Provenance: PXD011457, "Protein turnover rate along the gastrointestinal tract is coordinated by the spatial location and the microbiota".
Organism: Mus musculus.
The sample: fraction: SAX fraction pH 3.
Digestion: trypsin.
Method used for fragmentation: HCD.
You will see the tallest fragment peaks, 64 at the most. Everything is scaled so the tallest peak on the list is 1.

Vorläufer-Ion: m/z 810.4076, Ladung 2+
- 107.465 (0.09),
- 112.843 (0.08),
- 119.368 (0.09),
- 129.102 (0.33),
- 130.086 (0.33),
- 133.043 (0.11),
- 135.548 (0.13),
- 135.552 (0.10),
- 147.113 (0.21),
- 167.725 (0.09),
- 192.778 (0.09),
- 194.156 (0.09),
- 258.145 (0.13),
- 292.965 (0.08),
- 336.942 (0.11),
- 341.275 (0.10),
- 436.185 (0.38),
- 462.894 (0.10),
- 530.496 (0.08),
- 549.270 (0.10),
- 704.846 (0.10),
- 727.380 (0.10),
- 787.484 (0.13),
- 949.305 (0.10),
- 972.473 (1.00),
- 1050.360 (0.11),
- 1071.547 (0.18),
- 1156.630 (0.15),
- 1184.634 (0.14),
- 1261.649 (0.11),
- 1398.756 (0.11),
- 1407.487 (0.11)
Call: (pyro)-QTFERLVDVIC(cam)EK
Confidence: 90%
Monoisotopic mass: 1618.8025 Da
Mass error: -1.1 ppm
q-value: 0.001
Protein match: Ras-related protein Rab-3A (Rab3a, P63011)
Neutral mass: 1618.801 Da
Order taken from the database: Q1-D8, C11-E12
Peak identities:
129.102	y1-H2O
130.086	y1-NH3
133.043	immonium C(cam)
147.113	y1
258.145	y2-H2O
436.185	y3
549.270	y4
972.473	b8
1071.547	b9
1156.630	a10
1184.634	b10